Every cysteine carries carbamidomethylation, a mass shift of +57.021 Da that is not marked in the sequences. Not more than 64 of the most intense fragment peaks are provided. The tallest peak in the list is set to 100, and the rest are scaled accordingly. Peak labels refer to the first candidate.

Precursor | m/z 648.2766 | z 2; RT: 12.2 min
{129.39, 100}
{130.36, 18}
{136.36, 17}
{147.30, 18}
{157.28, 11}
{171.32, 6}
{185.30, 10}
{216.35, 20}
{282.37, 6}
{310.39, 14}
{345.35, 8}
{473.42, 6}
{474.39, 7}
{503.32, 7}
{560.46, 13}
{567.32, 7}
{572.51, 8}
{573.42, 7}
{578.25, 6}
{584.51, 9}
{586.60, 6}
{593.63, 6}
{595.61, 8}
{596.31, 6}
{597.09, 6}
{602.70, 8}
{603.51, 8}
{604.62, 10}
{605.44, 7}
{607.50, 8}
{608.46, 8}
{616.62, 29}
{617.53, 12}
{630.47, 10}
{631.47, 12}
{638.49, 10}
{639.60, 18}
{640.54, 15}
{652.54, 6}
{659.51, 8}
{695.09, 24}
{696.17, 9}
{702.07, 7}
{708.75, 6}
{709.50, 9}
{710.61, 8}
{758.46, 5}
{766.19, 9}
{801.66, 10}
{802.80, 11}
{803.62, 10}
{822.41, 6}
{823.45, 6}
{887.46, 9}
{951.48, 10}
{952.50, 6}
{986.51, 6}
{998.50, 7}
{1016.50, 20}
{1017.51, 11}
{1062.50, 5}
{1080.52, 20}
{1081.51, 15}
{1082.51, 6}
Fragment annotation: 147.30 is y(1) +K | 310.39 is y(2) +Y | 473.42 is y(3) +Y | 560.46 is y(4) +S | 822.41 is y(6) +M(ox)D | 951.48 is y(7) +E | 1080.52 is y(8) +E | 216.35 is b(2) +SK | 345.35 is b(3) +E | 474.39 is b(4) +E | 823.45 is b(7) +M(ox)DS | 986.51 is b(8) +Y | 129.39 is y(1)-18 | 1062.50 is y(8)-18 | 603.51 is b(5)-18 | 639.60 is parent-18^2 | 136.36 is Imm-Y | 952.50 is y(7) M+1 | 1081.51 is y(8) M+1
Plausible peptides:
* SKEEM(ox)DSYYK (prob. 99%)
PTMs: oxidation on M5 | Elemental formula: C55H82N12O22S | Monoisotopic mass: 1294.5387 Da | Intensity explained: 41% | Cleavages seen: 7 of 9 | From protein: Thioredoxin domain-containing protein (A0A913Y699) | Observed mass: 1294.539 Da | Stretches of unproven order: S1-K2, M5-D6

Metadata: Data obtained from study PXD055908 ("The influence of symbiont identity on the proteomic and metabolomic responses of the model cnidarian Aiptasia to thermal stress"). Sample: Exaiptasia diaphana. The study asks how the identity of the dinoflagellate symbiont (native Breviolum minutum versus non-native Symbiodinium microadriaticum or Durusdinium trenchii) shapes the host proteome and metabolome response of the anemone Aiptasia to heat stress. Inoculated anemones were kept at control temperature or ramped to 32 °C, with 5 replicate jars per symbiont and temperature, and the host fraction was analysed. Conditions of this sample: material: host tissue fraction (symbionts removed). Digestion protease: trypsin. Acquisition: HCD on Orbitrap Fusion Lumos. Expect fragment mass errors of up to 0.5 m/z.